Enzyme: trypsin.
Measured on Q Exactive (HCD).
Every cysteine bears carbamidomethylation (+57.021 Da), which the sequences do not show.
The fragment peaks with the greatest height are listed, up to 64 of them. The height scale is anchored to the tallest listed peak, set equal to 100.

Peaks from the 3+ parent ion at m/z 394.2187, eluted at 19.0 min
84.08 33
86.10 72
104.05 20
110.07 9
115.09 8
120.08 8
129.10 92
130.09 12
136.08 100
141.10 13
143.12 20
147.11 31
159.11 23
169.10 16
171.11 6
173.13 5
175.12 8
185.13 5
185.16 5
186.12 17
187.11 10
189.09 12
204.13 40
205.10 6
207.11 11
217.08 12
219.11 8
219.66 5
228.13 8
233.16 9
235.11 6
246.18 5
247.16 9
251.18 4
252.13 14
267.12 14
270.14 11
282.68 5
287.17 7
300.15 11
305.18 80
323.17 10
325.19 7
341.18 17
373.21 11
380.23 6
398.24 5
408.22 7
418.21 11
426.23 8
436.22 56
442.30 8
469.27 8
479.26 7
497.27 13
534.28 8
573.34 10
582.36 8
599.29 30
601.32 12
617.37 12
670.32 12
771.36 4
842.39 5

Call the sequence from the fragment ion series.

Since the precursor at m/z 394.2187 has charge 3+, its neutral mass is 1179.634 Da.

y series read C-terminus first; origin at water plus a proton (19.018):
y1 147.11: +128.09 = K
y2 204.13: +57.02 = G
y3 305.18: +101.05 = T
y4 436.22: +131.04 = M
y5 599.29: +163.07 = Y
y6 670.32: +71.03 = A
y7 771.36: +101.04 = T
From the final y ion to the full peptide (MH+): 409.28 = an unassigned stretch

Together the steps give (409.28 Da)TAYMTGK, with each open stretch written as its mass.

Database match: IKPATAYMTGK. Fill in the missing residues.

- IKPA: calculated 409.269, observed 409.28
Whole peptide: calculated 1179.632 Da, measured 1179.634.

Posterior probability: 0.99
Assigned peaks: 84.08 immonium K-NH3 | 86.10 immonium L/I | 104.05 immonium M | 129.10 y1-H2O+ | 130.09 y1-NH3+ | 136.08 immonium Y | 141.10 internal PA-CO | 147.11 y1+ | 169.10 internal PA | 186.12 y2-H2O+ | 187.11 y2-NH3+ | 204.13 y2+ | 207.11 internal AY-CO | 235.11 internal AY | 247.16 b5-H2O++ | 252.13 internal PAT-H2O | 270.14 internal PAT | 282.68 b6-H2O++ | 287.17 y3-H2O+ | 300.15 y5++ | 305.18 y3+ | 341.18 internal PATA | 398.24 internal KPAT | 418.21 y4-H2O+ | 436.22 y4+ | 534.28 y10++ | 582.36 b6+ | 599.29 y5+ | 670.32 y6+ | 771.36 y7+